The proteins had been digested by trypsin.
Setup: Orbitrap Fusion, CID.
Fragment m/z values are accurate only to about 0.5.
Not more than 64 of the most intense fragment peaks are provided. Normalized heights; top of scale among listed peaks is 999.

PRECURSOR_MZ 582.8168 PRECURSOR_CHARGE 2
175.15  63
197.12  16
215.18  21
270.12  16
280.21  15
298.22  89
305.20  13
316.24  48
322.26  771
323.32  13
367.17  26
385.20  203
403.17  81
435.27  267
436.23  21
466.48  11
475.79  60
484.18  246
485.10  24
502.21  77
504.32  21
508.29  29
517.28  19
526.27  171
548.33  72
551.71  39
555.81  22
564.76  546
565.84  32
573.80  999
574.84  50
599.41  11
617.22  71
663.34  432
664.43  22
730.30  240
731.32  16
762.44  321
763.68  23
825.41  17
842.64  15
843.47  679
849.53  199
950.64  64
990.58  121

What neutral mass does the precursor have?
First m/z − 1.00728, then × 2: 1163.619 Da.

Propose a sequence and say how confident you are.
* [+42.0106]-ATTSVDILFR (confidence 0.99)

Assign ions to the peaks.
[(175.15, "y1"), (197.12, "b2-H2O"), (215.18, "b2"), (298.22, "b3-H2O"), (316.24, "b3"), (322.26, "y2"), (385.20, "b4-H2O"), (403.17, "b4"), (435.27, "y3"), (436.23, "y3 M+1"), (475.79, "y8++"), (484.18, "b5-H2O"), (485.10, "b5-H2O M+1"), (502.21, "b5"), (526.27, "y9++"), (548.33, "y4"), (573.80, "prec-H2O++"), (617.22, "b6"), (663.34, "y5"), (664.43, "y5 M+1"), (730.30, "b7"), (731.32, "b7 M+1"), (762.44, "y6"), (825.41, "b8-H2O"), (843.47, "b8"), (849.53, "y7"), (950.64, "y8"), (990.58, "b9")]

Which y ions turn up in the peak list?
y1, y2, y3, y4, y5, y6, y7, y8 and y9.

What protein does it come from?
DNA-directed RNA polymerases I (PAPYR_2523, A0ABQ8UQG1), residues 2 to 11.

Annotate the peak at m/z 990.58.
The ion at m/z 990.58 is b9, corresponding to the first 9 residues (ATTSVDILF), charge 1+.